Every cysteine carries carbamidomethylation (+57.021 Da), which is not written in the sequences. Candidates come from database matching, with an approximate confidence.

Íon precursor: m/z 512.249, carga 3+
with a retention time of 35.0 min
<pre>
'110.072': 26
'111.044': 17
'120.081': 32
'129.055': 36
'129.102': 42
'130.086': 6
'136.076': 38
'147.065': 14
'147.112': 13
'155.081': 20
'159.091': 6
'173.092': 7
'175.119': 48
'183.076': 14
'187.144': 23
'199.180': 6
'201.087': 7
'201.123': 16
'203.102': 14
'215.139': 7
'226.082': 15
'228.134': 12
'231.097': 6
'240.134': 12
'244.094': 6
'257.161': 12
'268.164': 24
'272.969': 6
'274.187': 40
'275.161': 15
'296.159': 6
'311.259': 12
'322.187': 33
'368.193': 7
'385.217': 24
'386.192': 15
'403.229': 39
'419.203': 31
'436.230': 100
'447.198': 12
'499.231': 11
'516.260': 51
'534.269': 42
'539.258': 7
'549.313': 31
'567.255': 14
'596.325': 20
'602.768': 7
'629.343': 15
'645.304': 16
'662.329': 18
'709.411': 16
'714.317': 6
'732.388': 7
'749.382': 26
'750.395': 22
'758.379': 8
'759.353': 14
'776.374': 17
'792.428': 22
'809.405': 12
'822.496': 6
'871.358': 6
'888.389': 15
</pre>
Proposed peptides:
  KQQMLEN[+0.9840]QMEVR | more likely than not, 65%
  KQQMLENQMEVR picked at isotope +1 | less likely, 35%
Protein: Spectrin beta chain, non-erythrocytic 1 (SPTBN1, Q01082)
Residues: 1421-1432
Taxon: Homo sapiens
Annotated peaks for the leading candidate: 175.119 -> y1, 274.187 -> y2, 403.229 -> y3, 534.269 -> y4, 662.329 -> y5, 257.161 -> b2, 385.217 -> b3, 516.260 -> b4, 629.343 -> b5, 758.379 -> b6, 645.304 -> y5-NH3, 888.389 -> y7-H2O, 567.255 -> y9-NH3++, 240.134 -> b2-NH3, 120.081 -> b2-H2O++, 368.193 -> b3-NH3, 499.231 -> b4-NH3

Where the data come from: Species of origin: Homo sapiens. Peptides were generated by digestion with trypsin. MS/MS fragmentation: HCD.